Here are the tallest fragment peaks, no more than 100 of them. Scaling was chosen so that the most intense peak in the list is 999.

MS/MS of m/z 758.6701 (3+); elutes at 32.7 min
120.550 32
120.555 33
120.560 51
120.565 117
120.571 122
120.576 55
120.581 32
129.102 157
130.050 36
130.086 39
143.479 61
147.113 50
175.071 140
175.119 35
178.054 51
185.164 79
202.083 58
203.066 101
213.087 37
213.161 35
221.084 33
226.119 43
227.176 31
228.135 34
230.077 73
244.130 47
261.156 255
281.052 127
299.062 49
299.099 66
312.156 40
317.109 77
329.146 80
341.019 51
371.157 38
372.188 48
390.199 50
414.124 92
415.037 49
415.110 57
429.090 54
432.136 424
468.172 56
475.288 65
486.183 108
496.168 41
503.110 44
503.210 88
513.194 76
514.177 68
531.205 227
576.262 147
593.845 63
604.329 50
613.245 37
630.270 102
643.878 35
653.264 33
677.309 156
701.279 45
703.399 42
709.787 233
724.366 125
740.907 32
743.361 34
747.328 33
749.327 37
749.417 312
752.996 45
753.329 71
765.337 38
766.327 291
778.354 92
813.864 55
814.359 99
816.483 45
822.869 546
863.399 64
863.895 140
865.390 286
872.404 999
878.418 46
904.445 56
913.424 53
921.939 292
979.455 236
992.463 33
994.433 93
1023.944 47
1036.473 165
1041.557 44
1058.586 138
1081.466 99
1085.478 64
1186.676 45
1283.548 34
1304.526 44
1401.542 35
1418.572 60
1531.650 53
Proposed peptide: no confident match
Precursor neutral mass: 2272.988 Da

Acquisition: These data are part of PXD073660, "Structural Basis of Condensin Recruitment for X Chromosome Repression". Sample: Caenorhabditis elegans. Conditions of this sample: treatment: BS3 cross-linking; dose: 0.5 mM BS3; extract: in-gel trypsin digest of cross-linked bands. Enzyme used for proteolysis: trypsin. Note that the instrument was Orbitrap Ascend.